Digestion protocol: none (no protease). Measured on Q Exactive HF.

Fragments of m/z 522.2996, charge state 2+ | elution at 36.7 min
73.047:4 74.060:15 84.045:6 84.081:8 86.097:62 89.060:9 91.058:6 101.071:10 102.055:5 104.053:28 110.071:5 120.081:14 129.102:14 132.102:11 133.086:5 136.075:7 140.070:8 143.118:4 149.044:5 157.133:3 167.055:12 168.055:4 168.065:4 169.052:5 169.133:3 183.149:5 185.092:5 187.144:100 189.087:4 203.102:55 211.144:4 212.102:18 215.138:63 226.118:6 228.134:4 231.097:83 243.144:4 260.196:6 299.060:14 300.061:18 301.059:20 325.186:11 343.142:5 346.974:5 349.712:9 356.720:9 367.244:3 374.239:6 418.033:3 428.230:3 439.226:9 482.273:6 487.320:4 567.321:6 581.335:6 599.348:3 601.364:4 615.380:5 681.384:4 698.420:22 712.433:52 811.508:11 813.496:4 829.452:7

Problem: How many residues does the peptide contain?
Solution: Peptide length = 9 residues.

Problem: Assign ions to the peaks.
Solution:
132.10 → y1 +L
260.20 → y2 +K
374.24 → y3 +N
487.32 → y4 +I
601.36 → y5 +N
698.42 → y6 +P
349.71 → y6 2+
829.45 → y7 +M
215.14 → b2 +TL
681.38 → y6-NH3
74.06 → a1
187.14 → a2
325.19 → internal-PNI
343.14 → internal-MPN
439.23 → internal-PNIN
567.32 → internal-PNINK
84.08 → imm K-NH3
86.10 → imm L/I
104.05 → imm M

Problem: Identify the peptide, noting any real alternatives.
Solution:
- TLMPNINKL (prob. 0.99)

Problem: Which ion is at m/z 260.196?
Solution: It is y2 at m/z 260.196: the last 2 residues (KL), charge 1+.

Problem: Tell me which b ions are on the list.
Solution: b2.

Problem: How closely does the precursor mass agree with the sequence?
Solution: The error is +0.1 ppm, given a calculated m/z of 522.2995.